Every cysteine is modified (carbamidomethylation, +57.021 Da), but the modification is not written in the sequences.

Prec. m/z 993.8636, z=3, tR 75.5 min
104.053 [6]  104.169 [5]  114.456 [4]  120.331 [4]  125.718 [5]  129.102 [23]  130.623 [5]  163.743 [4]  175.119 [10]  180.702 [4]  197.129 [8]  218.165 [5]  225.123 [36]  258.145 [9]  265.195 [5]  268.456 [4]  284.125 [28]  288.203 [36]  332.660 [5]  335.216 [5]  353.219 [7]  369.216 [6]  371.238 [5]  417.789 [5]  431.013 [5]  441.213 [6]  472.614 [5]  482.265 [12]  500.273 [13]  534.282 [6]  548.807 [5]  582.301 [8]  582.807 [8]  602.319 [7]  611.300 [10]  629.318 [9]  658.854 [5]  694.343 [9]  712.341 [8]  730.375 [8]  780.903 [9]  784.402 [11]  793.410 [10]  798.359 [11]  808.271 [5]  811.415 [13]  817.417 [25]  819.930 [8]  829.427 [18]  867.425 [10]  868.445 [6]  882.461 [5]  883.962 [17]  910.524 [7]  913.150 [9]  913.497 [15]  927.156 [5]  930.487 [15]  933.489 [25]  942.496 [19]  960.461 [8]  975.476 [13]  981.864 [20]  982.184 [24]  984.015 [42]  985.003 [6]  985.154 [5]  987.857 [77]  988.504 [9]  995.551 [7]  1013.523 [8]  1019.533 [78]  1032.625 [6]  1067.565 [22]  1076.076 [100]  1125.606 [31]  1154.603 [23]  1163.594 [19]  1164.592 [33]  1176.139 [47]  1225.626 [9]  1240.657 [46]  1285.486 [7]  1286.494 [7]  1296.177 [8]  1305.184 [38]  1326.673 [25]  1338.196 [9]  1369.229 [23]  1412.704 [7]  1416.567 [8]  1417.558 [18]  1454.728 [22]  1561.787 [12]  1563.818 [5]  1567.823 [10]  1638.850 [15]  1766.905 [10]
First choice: [Acetyl]-LSKEETVLATVQALQTASHLSQQADLR
Probability: 0.99
Chemical formula: C127H215N37O45
Mass error: +0.6 ppm
Residues the ladder does not order: L1-S2, Q23-D25
Assignments: {"175.119": "y1", "288.203": "y2", "602.319": "y5", "817.417": "y7", "930.487": "y8", "1067.565": "y9", "534.282": "y9 2+", "1154.603": "y10", "1225.626": "y11", "1326.673": "y12", "1454.728": "y13", "1567.823": "y14", "784.402": "y14 2+", "1638.850": "y15", "819.930": "y15 2+", "1766.905": "y16", "883.962": "y16 2+", "933.489": "y17 2+", "984.015": "y18 2+", "1019.533": "y19 2+", "1076.076": "y20 2+", "1176.139": "y22 2+", "1240.657": "y23 2+", "1305.184": "y24 2+", "1369.229": "y25 2+", "913.150": "y25 3+", "500.273": "b4", "629.318": "b5", "730.375": "b6", "829.427": "b7", "942.496": "b8", "913.497": "b17 2+", "1125.606": "b21 2+", "1296.177": "y24-H2O 2+", "225.123": "b2-H2O", "353.219": "b3-H2O", "482.265": "b4-H2O", "611.300": "b5-H2O", "712.341": "b6-H2O", "811.415": "b7-H2O", "995.551": "b9-H2O", "548.807": "b10-H2O 2+", "1338.196": "b25-NH3 2+", "987.857": "prec-H2O 3+", "258.145": "internal KE"}

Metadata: Source organism: Homo sapiens. Enzyme used for proteolysis: trypsin. Fragmentation technique: HCD.